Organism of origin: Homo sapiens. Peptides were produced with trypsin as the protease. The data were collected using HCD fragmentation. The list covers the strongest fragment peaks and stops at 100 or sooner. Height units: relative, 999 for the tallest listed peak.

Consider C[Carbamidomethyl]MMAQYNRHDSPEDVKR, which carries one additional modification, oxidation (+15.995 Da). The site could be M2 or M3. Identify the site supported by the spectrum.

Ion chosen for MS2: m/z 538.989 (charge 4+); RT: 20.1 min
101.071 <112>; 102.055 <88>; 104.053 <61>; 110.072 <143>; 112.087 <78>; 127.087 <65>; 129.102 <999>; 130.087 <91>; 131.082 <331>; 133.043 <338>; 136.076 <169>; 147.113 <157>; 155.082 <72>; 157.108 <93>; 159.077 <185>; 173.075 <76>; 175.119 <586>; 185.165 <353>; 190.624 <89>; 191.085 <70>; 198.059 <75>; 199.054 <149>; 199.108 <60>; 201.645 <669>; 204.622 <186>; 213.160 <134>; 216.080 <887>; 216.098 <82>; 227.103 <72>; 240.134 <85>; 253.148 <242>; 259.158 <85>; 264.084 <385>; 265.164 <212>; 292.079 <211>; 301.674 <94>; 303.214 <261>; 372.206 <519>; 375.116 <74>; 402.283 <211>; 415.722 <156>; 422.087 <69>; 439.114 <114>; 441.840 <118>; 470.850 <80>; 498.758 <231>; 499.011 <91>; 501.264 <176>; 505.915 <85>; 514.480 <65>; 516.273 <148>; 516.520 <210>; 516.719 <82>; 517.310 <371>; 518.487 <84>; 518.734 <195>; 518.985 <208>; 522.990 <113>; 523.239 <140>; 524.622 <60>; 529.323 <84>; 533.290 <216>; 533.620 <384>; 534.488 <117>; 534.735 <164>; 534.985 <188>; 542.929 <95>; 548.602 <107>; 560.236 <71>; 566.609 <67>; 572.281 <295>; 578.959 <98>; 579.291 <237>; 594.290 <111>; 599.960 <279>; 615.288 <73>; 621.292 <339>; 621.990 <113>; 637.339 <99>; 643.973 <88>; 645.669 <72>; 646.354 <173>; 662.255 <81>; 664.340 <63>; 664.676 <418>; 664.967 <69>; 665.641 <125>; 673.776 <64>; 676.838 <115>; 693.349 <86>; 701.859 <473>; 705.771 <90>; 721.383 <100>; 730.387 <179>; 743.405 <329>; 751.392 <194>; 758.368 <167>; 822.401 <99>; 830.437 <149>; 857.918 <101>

The modified site is M3, giving C[Carbamidomethyl]MM[Oxidation]AQYNRHDSPEDVKR. b2 at 292.079 and y15^3+ at 621.292 can be explained by M3 but not by M2.

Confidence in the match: probable
Peak annotations:
201.65 → y3^2+
175.12 → y1
372.21 → y6^2+
264.08 → a2
517.31 → y4
621.29 → y15^3+
133.04 → a1
743.41 → y6
572.28 → y14^3+
303.21 → y2
292.08 → b2
402.28 → y3
534.99 → prec-NH3^4+ M+1
646.35 → y5
136.08 → Imm-Y
758.37 → y12^2+
534.74 → prec-NH3^4+
415.72 → y7^2+
830.44 → y7
110.07 → Imm-H
523.24 → int NRHD
441.84 → b10^3+
534.49 → prec-H2O^4+
676.84 → y11^2+
439.11 → b3
522.99 → prec-CH4SO^4+
101.07 → Imm-Q
548.60 → y13^3+
857.92 → y14^2+
822.40 → y13^2+
157.11 → y1-H2O
705.77 → b11^2+
102.06 → Imm-E
259.16 → y4^2+
505.92 → y12^3+
662.26 → b10^2+
470.85 → b11^3+
112.09 → Imm-R-NH3
375.12 → b3-CH4SO
664.97 → y16^3+
104.05 → Imm-M